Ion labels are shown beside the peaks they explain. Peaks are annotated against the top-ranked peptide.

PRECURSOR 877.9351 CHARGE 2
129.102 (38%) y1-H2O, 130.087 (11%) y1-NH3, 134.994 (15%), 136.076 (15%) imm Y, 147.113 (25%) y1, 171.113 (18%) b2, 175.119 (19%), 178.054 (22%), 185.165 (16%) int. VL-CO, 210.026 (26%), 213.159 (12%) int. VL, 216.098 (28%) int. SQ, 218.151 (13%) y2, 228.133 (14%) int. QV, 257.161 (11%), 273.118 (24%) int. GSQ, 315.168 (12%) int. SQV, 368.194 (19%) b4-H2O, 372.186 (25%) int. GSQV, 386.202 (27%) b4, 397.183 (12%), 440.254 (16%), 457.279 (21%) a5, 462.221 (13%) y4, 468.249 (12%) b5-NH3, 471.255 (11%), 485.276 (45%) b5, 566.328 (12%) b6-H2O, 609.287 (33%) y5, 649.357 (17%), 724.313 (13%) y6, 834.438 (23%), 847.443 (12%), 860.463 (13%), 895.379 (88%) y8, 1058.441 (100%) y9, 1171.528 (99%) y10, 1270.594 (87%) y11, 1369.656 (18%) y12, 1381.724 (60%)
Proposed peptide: LGSQVVLYGNDFDEAK
Match probability: 0.99
Error: +1.9 ppm | Explained intensity: 77% | Bonds covered: 11 of 15 | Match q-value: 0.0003 | Source protein: Threonine dehydratase, mitochondrial (ILV1, P00927) | Protein positions: 171-186 | Observed mass: 1753.856 Da | Residues the ladder does not order: L1-G2, S3-Q4, G9-N10, D13-E14

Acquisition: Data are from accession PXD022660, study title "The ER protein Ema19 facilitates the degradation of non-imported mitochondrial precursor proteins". Species listed for the study: Chlamydomonas reinhardtii and Saccharomyces cerevisiae. Recorded for this sample: material: cell lysate; medium: full medium with 2% glucose; extract: GFP-Trap co-immunoprecipitation, on-bead tryptic digest. Digest: trypsin. Instrument of acquisition: Q Exactive HF. The peak lists were processed by MaxQuant, which moves fragments of known charge to their 1+ m/z.